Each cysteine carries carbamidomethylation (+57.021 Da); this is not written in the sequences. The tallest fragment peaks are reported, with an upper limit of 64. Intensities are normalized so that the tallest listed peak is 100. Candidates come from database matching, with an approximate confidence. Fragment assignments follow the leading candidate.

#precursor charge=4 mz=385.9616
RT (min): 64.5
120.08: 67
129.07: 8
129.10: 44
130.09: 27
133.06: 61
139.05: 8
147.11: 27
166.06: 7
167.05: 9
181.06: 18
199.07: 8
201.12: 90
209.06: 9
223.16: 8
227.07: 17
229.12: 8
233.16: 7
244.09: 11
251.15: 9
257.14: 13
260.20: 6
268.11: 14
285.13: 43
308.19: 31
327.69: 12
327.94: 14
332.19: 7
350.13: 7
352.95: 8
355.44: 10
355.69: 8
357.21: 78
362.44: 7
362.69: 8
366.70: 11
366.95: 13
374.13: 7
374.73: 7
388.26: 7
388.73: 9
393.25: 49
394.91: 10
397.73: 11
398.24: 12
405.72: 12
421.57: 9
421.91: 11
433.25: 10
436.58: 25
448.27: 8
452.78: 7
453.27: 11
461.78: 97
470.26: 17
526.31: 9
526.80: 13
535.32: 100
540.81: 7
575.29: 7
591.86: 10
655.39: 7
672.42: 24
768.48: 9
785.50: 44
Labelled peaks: y1 +K = 147.11; y2 +L = 260.20; y3 +Q = 388.26; y5 +QR = 672.42; y6 +L = 785.50; y6^2 = 393.25; y7^2 +H = 461.78; y7^3 = 308.19; y8^2 +F = 535.32; y8^3 = 357.21; y9^2 +I = 591.86; y9^3 = 394.91; y10^3 +D = 433.25; b2 +DQ = 244.09; y1-H2O = 129.10; y1-NH3 = 130.09; y5-NH3 = 655.39; y6-NH3 = 768.48; y7-NH3^2 = 453.27; y8-NH3^2 = 526.80; b2-NH3 = 227.07; int. DI-CO = 201.12; int. HL-CO = 223.16; int. DI = 229.12; int. HL = 251.15; int. FH-CO = 257.14; int. FH = 285.13; int. LQRQ = 526.31; immonium F = 120.08
Best match: DQDIFHLQRQLK
Chance of being right: 99%
Competing matches: none close
Chemical formula: C68H109N21O20 | Precursor error: +1.0 ppm | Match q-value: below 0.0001 | Protein match: Mediator of RNA polymerase II transcription subunit 4 (LOC113496803, A0A7E5VUE4) | Residues: 84-95 | Taxon: Trichoplusia ni | Residues whose order the peaks leave open: D1-Q2, Q8-R9

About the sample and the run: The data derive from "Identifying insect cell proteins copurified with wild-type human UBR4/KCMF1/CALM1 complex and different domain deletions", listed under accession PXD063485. Sampled organism(s): Trichoplusia ni. The protein sample was treated with trypsin for digestion. Setup: Orbitrap Exploris 480, HCD.